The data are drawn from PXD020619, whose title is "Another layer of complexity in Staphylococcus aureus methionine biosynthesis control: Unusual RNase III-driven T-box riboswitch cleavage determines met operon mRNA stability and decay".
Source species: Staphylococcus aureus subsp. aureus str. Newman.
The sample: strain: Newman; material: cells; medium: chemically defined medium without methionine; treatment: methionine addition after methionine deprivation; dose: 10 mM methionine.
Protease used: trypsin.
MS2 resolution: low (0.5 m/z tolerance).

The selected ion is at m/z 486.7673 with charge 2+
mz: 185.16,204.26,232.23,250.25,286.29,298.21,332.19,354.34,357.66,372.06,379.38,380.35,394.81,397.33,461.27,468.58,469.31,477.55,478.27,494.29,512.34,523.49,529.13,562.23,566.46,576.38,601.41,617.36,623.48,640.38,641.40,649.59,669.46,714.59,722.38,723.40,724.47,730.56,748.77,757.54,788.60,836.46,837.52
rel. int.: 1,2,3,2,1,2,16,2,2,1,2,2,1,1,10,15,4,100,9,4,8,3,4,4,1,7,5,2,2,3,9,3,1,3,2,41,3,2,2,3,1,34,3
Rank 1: K(+8)LFDEFR(+10) (confident, 99%)
Modified residues: a heavy SILAC label on K1 and a heavy SILAC label on R7 | Elemental formula: C33[13C]12H67N5[15N]6O12 | Monoisotopic mass: 971.5195 Da | Error: +0.5 ppm | Bonds covered: 6 of 6 | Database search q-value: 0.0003 | Protein: UPF0342 protein NWMN_1737 (NWMN_1737, A6QI27) | Protein positions: 40-46 | Residues the ladder does not order: none
Peak annotations: y1 (185.16), y2 (332.19), y3 (461.27), y4 (576.38), y5 (723.40), y6 (836.46), b2 (250.25), b3 (397.33), b4 (512.34), b5 (641.40), b2-H2O (232.23), b3-H2O (379.38), b4-H2O (494.29), b5-H2O (623.48), precursor-H2O++ (477.55), y5 13C (724.47), y6 13C (837.52)